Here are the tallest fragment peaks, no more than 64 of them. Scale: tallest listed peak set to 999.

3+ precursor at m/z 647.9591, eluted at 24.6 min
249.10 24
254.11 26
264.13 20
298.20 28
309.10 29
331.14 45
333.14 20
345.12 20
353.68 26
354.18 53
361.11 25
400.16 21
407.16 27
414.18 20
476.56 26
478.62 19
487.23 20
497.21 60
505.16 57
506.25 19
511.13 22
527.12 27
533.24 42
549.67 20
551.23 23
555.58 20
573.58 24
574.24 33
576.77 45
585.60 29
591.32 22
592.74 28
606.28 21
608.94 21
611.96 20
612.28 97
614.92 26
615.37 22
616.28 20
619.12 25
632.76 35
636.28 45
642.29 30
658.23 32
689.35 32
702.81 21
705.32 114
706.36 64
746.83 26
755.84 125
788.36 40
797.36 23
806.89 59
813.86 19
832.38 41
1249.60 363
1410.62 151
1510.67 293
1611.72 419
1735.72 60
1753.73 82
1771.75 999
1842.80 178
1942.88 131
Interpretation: VAC(cam)TTC(cam)PVTMDYRPDR
Conf.: 99%
Could also be: none close
Modifications: carbamidomethylation on C3 and carbamidomethylation on C6
Monoisotopic mass: 1940.8543 Da
Explained intensity: 63%
Backbone bonds with an ion: 8 of 15
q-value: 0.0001
Taxon: Caulobacter vibrioides
Measured neutral mass: 1940.855 Da
Assignments: 331.14 b3, 353.68 y5^2, 414.18 b4-H2O, 533.24 b5, 576.77 y9^2, 705.32 y11^2, 706.36 y5, 746.83 y12-H2O^2, 755.84 y12^2, 797.36 y13-H2O^2, 1249.60 y10, 1510.67 y12, 1611.72 y13, 1753.73 y14-H2O, 1771.75 y14, 1842.80 y15

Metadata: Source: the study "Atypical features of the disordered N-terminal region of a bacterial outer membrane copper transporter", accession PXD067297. The sample is from Caulobacter vibrioides NA1000. Caulobacter vibrioides strains with mutated or truncated PcoB (outer membrane copper transporter) and PcoA were compared by proteomics of periplasmic/outer membrane fractions. The study asks how the PcoB N-terminal domain affects PcoA and PcoB abundance and stability. Periplasmic/OM extraction with Zwittergent, FASP digestion with trypsin or trypsin/Glu-C, nanoElute C18 column, timsTOF Pro PASEF, Mascot search. Recorded for this sample: strain: NA1000; medium: PYE. Protease used: trypsin. Data acquired on timsTOF Pro.